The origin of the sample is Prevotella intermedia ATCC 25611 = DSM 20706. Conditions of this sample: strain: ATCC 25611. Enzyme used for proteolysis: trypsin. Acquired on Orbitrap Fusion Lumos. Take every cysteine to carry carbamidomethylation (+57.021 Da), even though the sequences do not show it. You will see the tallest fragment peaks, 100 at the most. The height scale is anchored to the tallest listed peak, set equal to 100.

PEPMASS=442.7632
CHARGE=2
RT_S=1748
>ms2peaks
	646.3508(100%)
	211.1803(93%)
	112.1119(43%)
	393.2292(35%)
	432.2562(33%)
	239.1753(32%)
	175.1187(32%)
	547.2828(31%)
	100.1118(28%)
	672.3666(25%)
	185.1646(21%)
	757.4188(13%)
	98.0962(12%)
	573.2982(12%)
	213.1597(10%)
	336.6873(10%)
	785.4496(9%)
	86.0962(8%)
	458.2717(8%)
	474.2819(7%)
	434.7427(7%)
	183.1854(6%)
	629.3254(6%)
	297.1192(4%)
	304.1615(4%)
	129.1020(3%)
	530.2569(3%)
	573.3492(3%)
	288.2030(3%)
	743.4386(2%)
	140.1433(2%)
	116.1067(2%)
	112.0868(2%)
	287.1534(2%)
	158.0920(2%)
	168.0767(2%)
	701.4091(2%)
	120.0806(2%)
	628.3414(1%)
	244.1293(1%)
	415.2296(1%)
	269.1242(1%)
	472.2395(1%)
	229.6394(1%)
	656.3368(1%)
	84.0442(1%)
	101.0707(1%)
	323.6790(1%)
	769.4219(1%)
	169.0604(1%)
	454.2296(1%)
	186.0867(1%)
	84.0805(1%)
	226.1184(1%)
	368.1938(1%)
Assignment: unassigned